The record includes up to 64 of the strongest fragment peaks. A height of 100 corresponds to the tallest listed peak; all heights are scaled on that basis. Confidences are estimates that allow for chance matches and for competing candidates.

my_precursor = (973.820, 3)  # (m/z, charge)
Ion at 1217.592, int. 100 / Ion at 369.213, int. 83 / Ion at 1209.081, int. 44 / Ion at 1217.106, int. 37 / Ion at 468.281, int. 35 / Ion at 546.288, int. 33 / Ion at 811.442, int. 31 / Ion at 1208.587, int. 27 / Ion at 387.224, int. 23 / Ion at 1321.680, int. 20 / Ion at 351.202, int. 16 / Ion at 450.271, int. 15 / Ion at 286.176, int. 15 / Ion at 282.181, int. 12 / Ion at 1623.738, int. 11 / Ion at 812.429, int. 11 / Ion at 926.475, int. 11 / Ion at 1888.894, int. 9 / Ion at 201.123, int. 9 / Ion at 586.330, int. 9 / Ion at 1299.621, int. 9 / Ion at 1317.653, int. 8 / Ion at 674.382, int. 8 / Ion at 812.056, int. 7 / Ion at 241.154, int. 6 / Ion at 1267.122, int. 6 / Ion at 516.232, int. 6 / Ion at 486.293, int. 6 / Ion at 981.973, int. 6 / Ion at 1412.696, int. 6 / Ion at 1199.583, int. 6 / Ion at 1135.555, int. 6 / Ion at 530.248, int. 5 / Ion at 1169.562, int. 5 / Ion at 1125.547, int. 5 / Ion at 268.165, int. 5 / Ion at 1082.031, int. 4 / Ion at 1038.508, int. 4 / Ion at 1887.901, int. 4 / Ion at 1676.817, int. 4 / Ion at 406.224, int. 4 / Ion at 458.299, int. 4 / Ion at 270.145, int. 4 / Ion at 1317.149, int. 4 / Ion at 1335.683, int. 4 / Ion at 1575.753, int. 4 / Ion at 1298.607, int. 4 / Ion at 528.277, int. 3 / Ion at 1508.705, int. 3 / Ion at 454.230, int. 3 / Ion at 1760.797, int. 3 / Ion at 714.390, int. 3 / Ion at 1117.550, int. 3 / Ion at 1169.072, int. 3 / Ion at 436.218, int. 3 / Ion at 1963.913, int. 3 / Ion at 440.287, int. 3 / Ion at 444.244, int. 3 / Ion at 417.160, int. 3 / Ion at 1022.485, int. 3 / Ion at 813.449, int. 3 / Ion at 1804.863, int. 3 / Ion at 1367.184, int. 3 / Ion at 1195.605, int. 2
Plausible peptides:
1) SVVTVPSSSLGTQTYIC(+57.02)NVN(+0.98)HKPSNTK	very strong
Molecular formula: C124H203N35O44S
Monoisotopic mass: 2918.4444 Da
Explained intensity: 70%
Neutral mass: 2918.438 Da
Order not shown by the fragments: S1-V2, G11-T12, C17-V19, P23-K27
Peak identities: y5 546.288, y6 674.382, y7 811.442, y7++ 406.224, y8 926.475, y11 1299.621, y12 1412.696, y13 1575.753, y14 1676.817, y15 1804.863, y17++ 981.973, y18++ 1038.508, y19++ 1082.031, y20++ 1125.547, y21++ 1169.072, y22++ 1217.592, y23++ 1267.122, y24++ 1317.653, y25++ 1367.184, b3 286.176, b4 387.224, b5 486.293, y5-H2O 528.277, y16-H2O 1887.901, y16-NH3 1888.894, y22-H2O++ 1208.587, y22-NH3++ 1209.081, b3-H2O 268.165, b4-H2O 369.213, b5-H2O 468.281, a5 458.299, int. VT 201.123

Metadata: Material from Homo sapiens was analysed. The sample: material: serum antibodies; extract: desmoglein affinity column unbound fraction; method: LC-MS/MS, Q Exactive Plus. The spectra were recorded with HCD fragmentation.